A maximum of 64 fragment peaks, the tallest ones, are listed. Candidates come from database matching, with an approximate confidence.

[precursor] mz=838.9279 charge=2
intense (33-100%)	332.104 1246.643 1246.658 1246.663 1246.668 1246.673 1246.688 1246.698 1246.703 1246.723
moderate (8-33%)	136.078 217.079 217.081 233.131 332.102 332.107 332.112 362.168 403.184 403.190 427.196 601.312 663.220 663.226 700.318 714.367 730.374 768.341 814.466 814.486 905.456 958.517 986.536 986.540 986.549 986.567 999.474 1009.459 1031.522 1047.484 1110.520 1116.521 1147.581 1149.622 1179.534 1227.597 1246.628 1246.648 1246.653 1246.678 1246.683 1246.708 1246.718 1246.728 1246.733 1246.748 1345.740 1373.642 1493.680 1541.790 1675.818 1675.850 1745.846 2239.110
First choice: SEDVPYTAALTAVRPS
Certainty: probable
Modifications: none; Formula: C73H117N19O26; Monoisotopic mass: 1675.8417 Da; Share of listed intensity explained: 11%; Backbone bonds with an ion: 7 of 15; Measured neutral mass: 1675.841 Da; Stretches of unproven order: S1-E2, T7-A8, A9-L10, T11-S16
Explained peaks:
- 1246.678: y(12)
- 1149.622: y(11)
- 986.567: y(10)
- 217.081: b(2)
- 1345.740: y(13)
- 332.107: b(3)
- 136.078: imm(Y)
- 1047.484: b(10)
- 814.486: y(8)

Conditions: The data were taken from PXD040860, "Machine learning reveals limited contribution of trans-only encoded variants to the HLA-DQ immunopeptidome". The sample was obtained from Homo sapiens. Experimental condition: run type: fraction series; strain: IHW09052; material: HLA-homozygous B lymphoblastoid cells; medium: RPMI with 15% fetal bovine serum and sodium pyruvate; extract: HLA-DQ-bound peptides (SPVL3 antibody affinity eluate); fraction: RP-HPLC fraction 22. The peptides went into the measurement without being digested by a protease. Acquisition instrument: TripleTOF 5600.